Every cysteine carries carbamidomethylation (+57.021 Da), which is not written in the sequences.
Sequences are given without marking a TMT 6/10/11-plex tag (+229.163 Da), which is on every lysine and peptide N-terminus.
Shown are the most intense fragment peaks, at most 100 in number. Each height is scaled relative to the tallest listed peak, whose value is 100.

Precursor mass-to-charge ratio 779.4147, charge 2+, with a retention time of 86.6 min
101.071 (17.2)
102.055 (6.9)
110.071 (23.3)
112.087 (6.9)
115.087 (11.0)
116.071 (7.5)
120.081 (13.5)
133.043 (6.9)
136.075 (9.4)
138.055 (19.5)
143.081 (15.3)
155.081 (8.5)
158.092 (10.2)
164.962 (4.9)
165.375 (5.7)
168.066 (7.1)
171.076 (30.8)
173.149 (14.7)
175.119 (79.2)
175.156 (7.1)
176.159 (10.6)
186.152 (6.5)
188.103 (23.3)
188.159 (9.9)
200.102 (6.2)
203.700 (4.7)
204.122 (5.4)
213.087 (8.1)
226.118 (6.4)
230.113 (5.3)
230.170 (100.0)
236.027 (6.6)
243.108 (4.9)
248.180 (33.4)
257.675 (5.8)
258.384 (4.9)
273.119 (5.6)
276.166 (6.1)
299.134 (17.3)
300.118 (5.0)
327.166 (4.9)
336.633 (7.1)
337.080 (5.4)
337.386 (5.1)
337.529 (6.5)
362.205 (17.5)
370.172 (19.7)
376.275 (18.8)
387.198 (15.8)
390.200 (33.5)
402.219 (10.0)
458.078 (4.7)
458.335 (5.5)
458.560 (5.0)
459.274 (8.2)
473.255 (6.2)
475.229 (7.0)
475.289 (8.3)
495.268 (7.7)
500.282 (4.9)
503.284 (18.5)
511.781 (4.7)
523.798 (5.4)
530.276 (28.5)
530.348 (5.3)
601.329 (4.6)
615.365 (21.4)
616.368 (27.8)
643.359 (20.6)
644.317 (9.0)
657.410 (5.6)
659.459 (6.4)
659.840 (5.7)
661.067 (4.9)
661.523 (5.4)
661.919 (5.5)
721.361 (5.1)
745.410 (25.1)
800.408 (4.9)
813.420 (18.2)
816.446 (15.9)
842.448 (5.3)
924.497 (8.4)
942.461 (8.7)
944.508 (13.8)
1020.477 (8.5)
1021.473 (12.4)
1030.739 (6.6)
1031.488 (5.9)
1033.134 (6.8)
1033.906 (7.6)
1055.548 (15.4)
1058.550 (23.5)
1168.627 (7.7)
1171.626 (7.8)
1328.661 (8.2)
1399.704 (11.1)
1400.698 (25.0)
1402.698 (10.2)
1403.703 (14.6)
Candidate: CILEAQNIPDR, 99%
PTMs: only the fixed ones
Formula: C63[13C]4H113N18[15N]O21S
Theoretical neutral mass: 1556.8184 Da
Precursor error: -2.3 ppm
Explained intensity: 42%
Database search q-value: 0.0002
Source protein: Immunoglobulin superfamily member 3 (Igsf3, Q6ZQA6)
Species: Mus musculus
Measured neutral mass: 1556.815 Da
Matched peaks:
mz,ion
175.119,y1
387.198,y3
500.282,y4
813.420,y7
942.461,y8
1055.548,y9
1168.627,y10
390.200,b1
503.284,b2
616.368,b3
745.410,b4
816.446,b5
944.508,b6
1058.550,b7
1171.626,b8
158.092,y1-NH3
273.119,y2-NH3
370.172,y3-NH3
362.205,a1
475.289,a2
101.071,Q immonium
102.055,E immonium
112.087,R-NH3 immonium
133.043,C(cam) immonium
230.170,intact tag

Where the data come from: This one is from Mus musculus. The sample: material: primary lung fibroblasts; tmt channels: control, hypoosmotic, hyperosmotic, low temperature, high temperature (duplicates) mixed in one run. The proteins were cleaved with trypsin. The fragmentation method was HCD, and the measurements were made on Q Exactive.